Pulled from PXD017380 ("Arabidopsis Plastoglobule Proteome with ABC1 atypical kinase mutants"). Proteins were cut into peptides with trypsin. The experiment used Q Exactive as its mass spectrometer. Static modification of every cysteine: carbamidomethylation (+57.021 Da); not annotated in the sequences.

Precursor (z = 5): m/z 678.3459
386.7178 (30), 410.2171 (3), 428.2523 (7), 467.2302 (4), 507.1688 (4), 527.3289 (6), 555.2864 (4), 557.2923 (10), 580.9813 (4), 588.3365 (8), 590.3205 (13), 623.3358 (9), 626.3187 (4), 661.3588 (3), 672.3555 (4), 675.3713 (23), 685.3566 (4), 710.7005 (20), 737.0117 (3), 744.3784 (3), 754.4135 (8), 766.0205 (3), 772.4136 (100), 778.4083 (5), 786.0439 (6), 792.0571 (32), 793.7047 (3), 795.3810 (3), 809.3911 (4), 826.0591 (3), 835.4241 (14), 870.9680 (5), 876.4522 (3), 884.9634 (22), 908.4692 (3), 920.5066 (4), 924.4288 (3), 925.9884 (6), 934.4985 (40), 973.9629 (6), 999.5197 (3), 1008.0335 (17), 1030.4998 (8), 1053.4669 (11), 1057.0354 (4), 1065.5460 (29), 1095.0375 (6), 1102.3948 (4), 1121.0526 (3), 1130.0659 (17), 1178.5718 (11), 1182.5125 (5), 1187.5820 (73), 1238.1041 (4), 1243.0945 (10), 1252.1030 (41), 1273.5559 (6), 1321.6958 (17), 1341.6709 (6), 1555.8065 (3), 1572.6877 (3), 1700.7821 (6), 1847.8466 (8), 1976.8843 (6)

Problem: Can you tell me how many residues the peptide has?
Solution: It has 31 residues.

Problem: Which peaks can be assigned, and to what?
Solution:
mz,ion
386.7178,y8++
428.2523,b4+
557.2923,b15+++
588.3365,y6+
623.3358,b17+++
661.3588,b12++
672.3555,b18+++
675.3713,y7+
710.7005,b19+++
754.4135,y8-H2O+
778.4083,b14++
792.0571,b21+++
835.4241,b15++
876.4522,b16-NH3++
884.9634,b16++
925.9884,b17-NH3++
934.4985,b17++
999.5197,b18-NH3++
1008.0335,b18++
1057.0354,b19-NH3++
1065.5460,b19++
1121.0526,b20-H2O++
1130.0659,b20++
1178.5718,b21-H2O++
1187.5820,b21++
1243.0945,b22-H2O++
1252.1030,b22++
1321.6958,b12+
1555.8065,b14+

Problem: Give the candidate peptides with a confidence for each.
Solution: GEKIVFKNNAGYPHNVVFDEDEIPSGVDVAK (0.99)

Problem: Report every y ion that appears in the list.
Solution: y6, y7 and y8.

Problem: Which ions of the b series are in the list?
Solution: b4, b12, b14, b15, b16, b17, b18, b19, b20, b21 and b22.